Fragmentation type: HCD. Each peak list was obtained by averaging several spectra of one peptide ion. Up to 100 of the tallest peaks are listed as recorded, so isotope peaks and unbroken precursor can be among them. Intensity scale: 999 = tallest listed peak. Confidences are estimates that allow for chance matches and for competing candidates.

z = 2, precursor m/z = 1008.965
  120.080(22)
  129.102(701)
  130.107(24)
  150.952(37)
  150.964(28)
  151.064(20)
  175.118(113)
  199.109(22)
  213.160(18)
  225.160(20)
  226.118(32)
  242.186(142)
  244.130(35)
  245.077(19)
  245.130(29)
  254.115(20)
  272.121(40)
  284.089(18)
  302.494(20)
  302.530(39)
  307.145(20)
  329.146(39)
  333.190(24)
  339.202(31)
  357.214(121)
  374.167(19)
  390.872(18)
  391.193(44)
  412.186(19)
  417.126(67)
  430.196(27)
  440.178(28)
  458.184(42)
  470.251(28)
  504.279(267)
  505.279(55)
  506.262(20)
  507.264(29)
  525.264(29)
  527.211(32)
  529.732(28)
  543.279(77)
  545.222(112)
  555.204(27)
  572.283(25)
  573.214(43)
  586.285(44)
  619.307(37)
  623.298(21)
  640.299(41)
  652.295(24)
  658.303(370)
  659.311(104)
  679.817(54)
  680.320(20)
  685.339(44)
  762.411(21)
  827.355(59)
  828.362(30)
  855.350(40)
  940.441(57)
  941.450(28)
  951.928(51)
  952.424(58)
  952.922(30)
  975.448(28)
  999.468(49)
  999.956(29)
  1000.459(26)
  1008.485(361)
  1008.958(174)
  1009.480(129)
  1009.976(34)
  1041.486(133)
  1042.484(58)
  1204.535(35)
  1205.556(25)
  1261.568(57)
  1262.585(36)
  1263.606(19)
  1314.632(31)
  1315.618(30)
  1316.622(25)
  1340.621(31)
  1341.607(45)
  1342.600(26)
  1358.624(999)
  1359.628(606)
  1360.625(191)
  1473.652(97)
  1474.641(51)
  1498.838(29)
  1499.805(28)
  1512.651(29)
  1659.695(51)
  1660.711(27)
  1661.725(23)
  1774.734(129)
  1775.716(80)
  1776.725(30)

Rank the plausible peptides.
LKDGEDPGYTLYD[+45.9877]LSER 0.99

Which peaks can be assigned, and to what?
b6 658.303
y4 504.279
precursor(2+) 1008.958
b2 242.186
b3 357.214
y1 175.118
b6+i 659.311
b5 543.279
int. DGED 417.126
y4+i 505.279
y11-H2O 1341.607
b11-H2O(2+) 586.285
y3 391.193
b6-H2O 640.299
b3-H2O 339.202
b5-H2O 525.264
precursor-H2O(2+) 999.956
b9 975.448
int. KDGE 430.196
precursor-H2O(2+)+i 1000.459
y11-H2O+i 1342.600
y9 1205.556
b2-NH3 225.160
y3-NH3 374.167

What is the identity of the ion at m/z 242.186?
m/z 242.186 is labelled b2, which refers to the first 2 residues (LK), charge 1+.

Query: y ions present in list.
y1, y3, y4 and y9.